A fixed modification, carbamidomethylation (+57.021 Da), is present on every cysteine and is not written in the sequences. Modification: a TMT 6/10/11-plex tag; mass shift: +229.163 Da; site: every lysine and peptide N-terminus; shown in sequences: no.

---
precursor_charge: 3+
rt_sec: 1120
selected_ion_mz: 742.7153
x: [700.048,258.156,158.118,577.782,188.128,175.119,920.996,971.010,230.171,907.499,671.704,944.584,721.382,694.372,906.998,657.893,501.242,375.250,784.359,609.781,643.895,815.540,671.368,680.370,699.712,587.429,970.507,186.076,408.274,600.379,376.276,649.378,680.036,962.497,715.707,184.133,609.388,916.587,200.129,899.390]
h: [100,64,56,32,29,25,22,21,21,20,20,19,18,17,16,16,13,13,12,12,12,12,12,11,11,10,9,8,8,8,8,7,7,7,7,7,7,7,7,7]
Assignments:
175.119 → y1
230.171 → whole tag
258.156 → y2-CH4SO
408.274 → b3^2
501.242 → y4-CH4SO
587.429 → b1
600.379 → b6^2
649.378 → b7-NH3^2
657.893 → b7^2
721.382 → precursor-CH4SO^3
815.540 → b3
916.587 → a4
944.584 → b4
Top hit: KVEEVRDAM[+15.9949]ENEM[+15.9949]R
Estimated probability: 0.90
Molecular formula: C85[13C]8H158N24[15N]2O32S2 | Intensity explained: 32% | Cleavages seen: 6 of 13 | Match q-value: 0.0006 | Organism: Mus musculus | Order not shown by the fragments: V2-E3, V5-R6, A8-M13

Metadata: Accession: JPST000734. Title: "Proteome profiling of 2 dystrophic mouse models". The origin of the sample is Mus musculus. Sample details: strain: C57BL/6 background; material: tibialis anterior muscle; health: mixed: healthy and Duchenne muscular dystrophy models; time: 80 weeks of age; multiplexed genotypes: wild type, mdx, mdx52 (3 mice each); fraction: IEF fraction 53. The proteins underwent trypsin digestion. The instrument in this experiment was Q Exactive; ions were fragmented by HCD.